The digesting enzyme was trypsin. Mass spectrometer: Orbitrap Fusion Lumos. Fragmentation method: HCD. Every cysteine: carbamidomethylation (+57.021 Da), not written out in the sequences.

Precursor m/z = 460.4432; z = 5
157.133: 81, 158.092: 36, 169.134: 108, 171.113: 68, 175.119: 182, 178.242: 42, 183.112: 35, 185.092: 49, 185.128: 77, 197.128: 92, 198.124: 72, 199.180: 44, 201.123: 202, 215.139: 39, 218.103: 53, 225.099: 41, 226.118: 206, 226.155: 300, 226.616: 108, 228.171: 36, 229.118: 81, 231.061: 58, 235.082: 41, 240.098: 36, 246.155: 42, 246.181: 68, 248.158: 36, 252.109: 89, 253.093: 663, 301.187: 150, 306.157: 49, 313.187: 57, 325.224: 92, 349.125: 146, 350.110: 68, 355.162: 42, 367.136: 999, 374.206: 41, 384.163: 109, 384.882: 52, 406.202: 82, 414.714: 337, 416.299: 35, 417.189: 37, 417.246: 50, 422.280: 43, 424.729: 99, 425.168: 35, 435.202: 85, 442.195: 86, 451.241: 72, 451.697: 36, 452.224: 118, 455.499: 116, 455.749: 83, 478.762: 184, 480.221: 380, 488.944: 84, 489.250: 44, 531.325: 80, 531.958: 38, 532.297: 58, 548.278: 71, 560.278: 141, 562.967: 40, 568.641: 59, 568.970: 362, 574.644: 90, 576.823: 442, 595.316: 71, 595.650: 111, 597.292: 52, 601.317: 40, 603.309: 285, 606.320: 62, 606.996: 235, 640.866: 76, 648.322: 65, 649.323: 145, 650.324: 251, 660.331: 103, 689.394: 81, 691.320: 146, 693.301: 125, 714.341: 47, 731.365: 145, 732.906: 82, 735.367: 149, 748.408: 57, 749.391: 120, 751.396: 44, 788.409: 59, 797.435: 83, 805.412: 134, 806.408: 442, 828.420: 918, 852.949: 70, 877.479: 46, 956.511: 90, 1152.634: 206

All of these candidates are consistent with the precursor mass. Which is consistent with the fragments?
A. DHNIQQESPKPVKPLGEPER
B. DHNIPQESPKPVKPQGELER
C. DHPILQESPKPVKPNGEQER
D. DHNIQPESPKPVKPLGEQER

Answer B: DHNIPQESPKPVKPQGELER.

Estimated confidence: 99%
Peaks accounted for: y1-NH3 at 158.092 | internal-PV-CO at 169.134 | y1 at 175.119 | internal-SP at 185.092 | internal-PV at 197.128 | internal-PQ-CO at 198.124 | a2 at 225.099 | internal-PQ at 226.118 | internal-PK at 226.155 | internal-VK at 228.171 | b2-H2O at 235.082 | internal-HN at 252.109 | b2 at 253.093 | internal-SPK at 313.187 | internal-KPV at 325.224 | b3-H2O at 349.125 | b3-NH3 at 350.110 | internal-PQE at 355.162 | b3 at 367.136 | y10³⁺ at 384.882 | y7-NH3²⁺ at 406.202 | y7²⁺ at 414.714 | y3 at 417.246 | internal-PQES at 442.195 | a4 at 452.224 | y8²⁺ at 478.762 | b4 at 480.221 | y13³⁺ at 488.944 | y14³⁺ at 531.958 | y15³⁺ at 574.644 | y10²⁺ at 576.823 | y5 at 603.309 | y16³⁺ at 606.996 | y11²⁺ at 640.866 | y12²⁺ at 689.394 | y6-NH3 at 714.341 | y6 at 731.365 | y13²⁺ at 732.906 | y14²⁺ at 797.435 | y7 at 828.420 | y15-NH3²⁺ at 852.949 | y8 at 956.511 | y10 at 1152.634